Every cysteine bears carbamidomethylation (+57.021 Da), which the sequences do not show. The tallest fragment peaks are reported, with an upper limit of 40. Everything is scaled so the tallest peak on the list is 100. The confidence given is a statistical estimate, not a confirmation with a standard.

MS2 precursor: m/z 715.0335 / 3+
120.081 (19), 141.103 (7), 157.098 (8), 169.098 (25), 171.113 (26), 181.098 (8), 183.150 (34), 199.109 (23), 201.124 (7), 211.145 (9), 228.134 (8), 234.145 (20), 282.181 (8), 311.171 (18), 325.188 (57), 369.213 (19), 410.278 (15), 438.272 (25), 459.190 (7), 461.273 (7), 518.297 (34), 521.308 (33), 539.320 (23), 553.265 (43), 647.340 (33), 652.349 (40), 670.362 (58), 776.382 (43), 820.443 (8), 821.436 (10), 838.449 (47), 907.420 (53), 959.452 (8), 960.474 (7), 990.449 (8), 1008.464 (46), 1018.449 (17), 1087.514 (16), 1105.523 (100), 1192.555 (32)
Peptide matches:
- PINITMPALSPTMEEGNLSK, 99%
PTMs: none | Formula: C92H155N23O31S2 | Calculated mass: 2142.0701 Da | Share of listed intensity explained: 91% | From protein: Acetyltransferase component of pyruvate dehydrogenase complex (aceF, Q57D12) | Species: Brucella abortus | Measured neutral mass: 2142.079 Da
Annotation: 141.103 = int. PA-28 | 169.098 = int. PA | 171.113 = int. PT-28 | 181.098 = int. PT-18 | 183.150 = a2 | 199.109 = int. PT | 201.124 = int. LS | 211.145 = b2 | 228.134 = int. IN | 234.145 = y2 | 282.181 = int. PAL | 325.188 = b3 | 369.213 = int. PALS | 410.278 = a4 | 438.272 = b4 | 459.190 = int. PTME | 461.273 = y4 | 518.297 = y5 | 521.308 = b5-18 | 539.320 = b5 | 553.265 = y10^2 | 647.340 = y6 | 652.349 = b6-18 | 670.362 = b6 | 776.382 = y7 | 820.443 = b8-18 | 838.449 = b8 | 907.420 = y8 | 1008.464 = y9 | 1087.514 = y10-18 | 1105.523 = y10 | 1192.555 = y11

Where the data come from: The sample comes from Brucella abortus. Recorded for this sample: strain: 104-M; material: cells. Proteins were subjected to digestion with trypsin. Analysis was carried out on Q Exactive.